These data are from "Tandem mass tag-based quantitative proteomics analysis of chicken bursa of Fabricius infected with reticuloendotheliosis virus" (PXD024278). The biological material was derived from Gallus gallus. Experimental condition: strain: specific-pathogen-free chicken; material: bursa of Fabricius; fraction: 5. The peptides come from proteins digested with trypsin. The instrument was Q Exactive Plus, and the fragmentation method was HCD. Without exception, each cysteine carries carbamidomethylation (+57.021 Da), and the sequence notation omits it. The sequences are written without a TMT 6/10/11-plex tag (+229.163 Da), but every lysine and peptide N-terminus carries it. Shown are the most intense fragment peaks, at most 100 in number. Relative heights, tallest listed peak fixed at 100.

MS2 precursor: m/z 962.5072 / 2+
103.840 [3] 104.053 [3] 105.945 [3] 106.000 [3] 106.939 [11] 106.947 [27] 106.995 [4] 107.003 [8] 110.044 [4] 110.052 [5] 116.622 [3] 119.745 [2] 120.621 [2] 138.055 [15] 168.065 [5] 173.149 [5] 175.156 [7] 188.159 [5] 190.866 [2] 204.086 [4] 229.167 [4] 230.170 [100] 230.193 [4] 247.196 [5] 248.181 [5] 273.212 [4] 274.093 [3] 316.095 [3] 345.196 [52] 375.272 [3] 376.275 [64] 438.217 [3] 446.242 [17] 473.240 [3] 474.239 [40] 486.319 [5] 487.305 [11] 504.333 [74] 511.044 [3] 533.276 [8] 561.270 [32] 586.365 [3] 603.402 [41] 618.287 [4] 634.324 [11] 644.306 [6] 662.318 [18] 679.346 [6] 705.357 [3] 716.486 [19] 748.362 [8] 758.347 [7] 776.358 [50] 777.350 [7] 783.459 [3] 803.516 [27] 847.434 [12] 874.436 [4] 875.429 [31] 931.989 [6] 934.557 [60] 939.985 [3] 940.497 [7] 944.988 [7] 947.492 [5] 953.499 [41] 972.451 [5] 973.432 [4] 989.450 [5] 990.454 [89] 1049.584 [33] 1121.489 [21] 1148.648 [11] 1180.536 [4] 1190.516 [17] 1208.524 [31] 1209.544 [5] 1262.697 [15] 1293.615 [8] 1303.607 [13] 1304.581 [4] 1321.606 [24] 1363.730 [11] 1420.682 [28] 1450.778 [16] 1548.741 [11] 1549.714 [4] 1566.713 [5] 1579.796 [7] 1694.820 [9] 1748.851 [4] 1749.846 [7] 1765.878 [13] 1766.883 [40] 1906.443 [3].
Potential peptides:
#1 DESTNVDMSLVQK, probability 99%
Modifications: only the fixed ones
Elemental formula: C75[13C]8H140N18[15N]2O29S
Calculated mass: 1923.0025 Da
Precursor error: -1.4 ppm
Share of listed intensity explained: 77%
Cleavages seen: 12 of 12
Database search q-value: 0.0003
Observed mass: 1923.000 Da
Labelled peaks: Imm-M 104.053, tag ion 230.170, b1 345.196, y1 376.275, a2 446.242, b2 474.239, y2-H2O 486.319, y2-NH3 487.305, y2 504.333, a3 533.276, b3 561.270, y3 603.402, a4 634.324, b4-H2O 644.306, b4 662.318, y4 716.486, a5 748.362, b5-H2O 758.347, b5 776.358, y5 803.516, a6 847.434, b6 875.429, y6 934.557, precursor-H2O++ 953.499, b7-H2O 972.451, b7-NH3 973.432, b7 990.454, y7 1049.584, b8 1121.489, y8 1148.648, a9 1180.536, b9-H2O 1190.516, b9 1208.524, y9 1262.697, a10 1293.615, b10-H2O 1303.607, b10-NH3 1304.581, b10 1321.606, y10 1363.730, b11 1420.682, y11 1450.778, b12 1548.741